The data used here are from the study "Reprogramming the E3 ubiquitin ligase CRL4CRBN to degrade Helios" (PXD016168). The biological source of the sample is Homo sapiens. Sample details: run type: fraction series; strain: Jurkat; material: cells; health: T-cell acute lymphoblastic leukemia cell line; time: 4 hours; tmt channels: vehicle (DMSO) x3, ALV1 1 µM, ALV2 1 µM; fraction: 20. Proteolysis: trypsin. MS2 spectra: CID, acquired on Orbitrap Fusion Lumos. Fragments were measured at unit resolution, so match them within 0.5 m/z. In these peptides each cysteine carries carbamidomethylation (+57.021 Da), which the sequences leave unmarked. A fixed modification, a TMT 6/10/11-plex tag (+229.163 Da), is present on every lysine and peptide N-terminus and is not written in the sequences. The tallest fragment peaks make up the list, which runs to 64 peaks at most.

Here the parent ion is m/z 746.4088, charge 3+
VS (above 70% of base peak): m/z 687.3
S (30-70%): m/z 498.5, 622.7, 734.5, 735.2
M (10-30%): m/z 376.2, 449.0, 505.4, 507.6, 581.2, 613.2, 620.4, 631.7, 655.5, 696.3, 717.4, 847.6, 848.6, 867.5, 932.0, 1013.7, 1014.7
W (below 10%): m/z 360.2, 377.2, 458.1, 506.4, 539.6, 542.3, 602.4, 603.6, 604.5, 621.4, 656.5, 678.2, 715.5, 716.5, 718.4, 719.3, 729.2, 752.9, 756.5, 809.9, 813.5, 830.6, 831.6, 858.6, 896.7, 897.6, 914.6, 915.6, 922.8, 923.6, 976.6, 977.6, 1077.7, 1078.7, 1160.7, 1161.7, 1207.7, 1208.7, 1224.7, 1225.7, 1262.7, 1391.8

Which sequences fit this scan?
1. PSQITGTVFTELNDEK	high

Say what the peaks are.
- 376.2: y1
- 377.2: y1 M+1
- 498.5: b8-H2O^2
- 505.4: y2
- 506.4: y2 M+1
- 507.6: b8^2
- 542.3: b3
- 581.2: b9^2
- 602.4: y3-H2O
- 613.2: y8^2
- 620.4: y3
- 621.4: y3 M+1
- 622.7: b10-H2O^2
- 631.7: b10^2
- 655.5: b4
- 656.5: b4 M+1
- 687.3: b11-H2O^2
- 696.3: b11^2
- 716.5: y4-H2O
- 717.4: y4-NH3
- 718.4: y4-NH3 M+1
- 734.5: y4
- 756.5: b5
- 813.5: b6
- 830.6: y5-NH3
- 831.6: y5-NH3 M+1
- 847.6: y5
- 896.7: b7-H2O
- 914.6: b7
- 976.6: y6
- 1013.7: b8
- 1077.7: y7
- 1078.7: y7 M+1
- 1160.7: b9
- 1161.7: b9 M+1
- 1207.7: y8-NH3
- 1224.7: y8

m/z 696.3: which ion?
The peak at m/z 696.3 is b11^2: the first 11 residues (PSQITGTVFTE), charge 2+.

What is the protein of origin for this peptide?
Formin-like protein 1 (FMNL1, O95466), residues 652 to 667.

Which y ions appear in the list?
y1, y2, y3, y4, y5, y6, y7 and y8.

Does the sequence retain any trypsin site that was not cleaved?
None present.